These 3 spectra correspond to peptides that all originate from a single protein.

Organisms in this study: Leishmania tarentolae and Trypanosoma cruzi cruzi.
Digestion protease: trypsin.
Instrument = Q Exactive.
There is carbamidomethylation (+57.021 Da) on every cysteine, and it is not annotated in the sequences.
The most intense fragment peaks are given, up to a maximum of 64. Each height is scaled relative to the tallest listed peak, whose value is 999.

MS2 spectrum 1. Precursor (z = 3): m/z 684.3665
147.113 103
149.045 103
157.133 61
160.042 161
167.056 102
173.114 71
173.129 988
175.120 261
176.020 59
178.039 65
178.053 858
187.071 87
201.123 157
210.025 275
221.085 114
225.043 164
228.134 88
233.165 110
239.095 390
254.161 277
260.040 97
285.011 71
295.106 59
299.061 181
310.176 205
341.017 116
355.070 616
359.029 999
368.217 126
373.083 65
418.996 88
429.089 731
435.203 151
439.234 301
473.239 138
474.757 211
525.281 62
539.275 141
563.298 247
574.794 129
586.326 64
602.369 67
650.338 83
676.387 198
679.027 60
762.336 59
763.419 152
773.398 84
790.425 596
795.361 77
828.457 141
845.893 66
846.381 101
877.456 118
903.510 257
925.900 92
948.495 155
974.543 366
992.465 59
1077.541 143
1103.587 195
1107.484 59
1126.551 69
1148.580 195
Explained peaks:
ion	m/z
y1 +R	175.120
y3 +ME	435.203
y4 +K	563.298
y5 +L	676.387
y6 +N	790.425
y7 +I	903.510
y8 +A	974.543
y9 +E	1103.587
b2 +RP	254.161
b6	650.338
b7 +L	763.419
b8 +N	877.456
b8++	439.234
b9 +A	948.495
b9++	474.757
b10 +E	1077.541
b10++	539.275
b11 +A	1148.580
b11++	574.794
y6-NH3	773.398
Assignment: RPHTTGLNAEAINLKMER
Assignment confidence: 99%

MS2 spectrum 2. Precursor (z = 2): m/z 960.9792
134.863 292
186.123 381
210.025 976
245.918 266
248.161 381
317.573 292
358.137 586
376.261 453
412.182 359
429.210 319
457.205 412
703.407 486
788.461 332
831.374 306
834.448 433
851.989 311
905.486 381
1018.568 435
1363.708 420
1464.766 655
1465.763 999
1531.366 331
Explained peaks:
ion	m/z
y2 +TK	248.161
y3 +K	376.261
y6 +QAQ	703.407
y7 +M	834.448
y8 +A	905.486
y9 +L	1018.568
y12 +MDV	1363.708
y13 +T	1464.766
b4	358.137
b5 +V	457.205
a5	429.210
y13 M+1	1465.763
Assignment: GGENVTMDVLAMQAQKTK
Assignment confidence: 99%

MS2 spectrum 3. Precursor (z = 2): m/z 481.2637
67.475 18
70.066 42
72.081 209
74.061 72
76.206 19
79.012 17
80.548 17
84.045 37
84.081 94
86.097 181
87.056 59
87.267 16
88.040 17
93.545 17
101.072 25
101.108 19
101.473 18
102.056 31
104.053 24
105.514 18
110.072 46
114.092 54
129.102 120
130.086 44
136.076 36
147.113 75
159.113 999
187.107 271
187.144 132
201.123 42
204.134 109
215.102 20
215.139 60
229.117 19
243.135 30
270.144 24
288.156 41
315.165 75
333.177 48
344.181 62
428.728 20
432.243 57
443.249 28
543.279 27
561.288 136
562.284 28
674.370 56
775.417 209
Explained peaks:
ion	m/z
y1 +K	147.113
y2 +G	204.134
y3 +E	333.177
y4 +V	432.243
y5 +E	561.288
y6 +I	674.370
y7 +T	775.417
b2 +SV	187.107
b3 +T	288.156
y1-H2O	129.102
y1-NH3	130.086
y3-H2O	315.165
y5-H2O	543.279
b3-H2O	270.144
a2	159.113
int TI-CO	187.144
int VT	201.123
int TI	215.139
int EV	229.117
int IE	243.135
int TIE	344.181
int VTIE	443.249
imm(V)	72.081
imm(T)	74.061
imm(E-H2O)	84.045
imm(K-NH3)	84.081
imm(L/I)	86.097
imm(K)	101.108
imm(E)	102.056
Assignment: SVTIEVEGK
Assignment confidence: 99%

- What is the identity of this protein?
  Dihydrolipoyl dehydrogenase (LtaPh_3235200, A0A640KRD1, Leishmania tarentolae).

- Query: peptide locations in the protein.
  GGENVTMDVLAMQAQKTK (82-99), SVTIEVEGK (257-265), RPHTTGLNAEAINLKMER (284-301).

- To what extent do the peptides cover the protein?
  The peptides include 45 of the 476 residues of the protein (9%).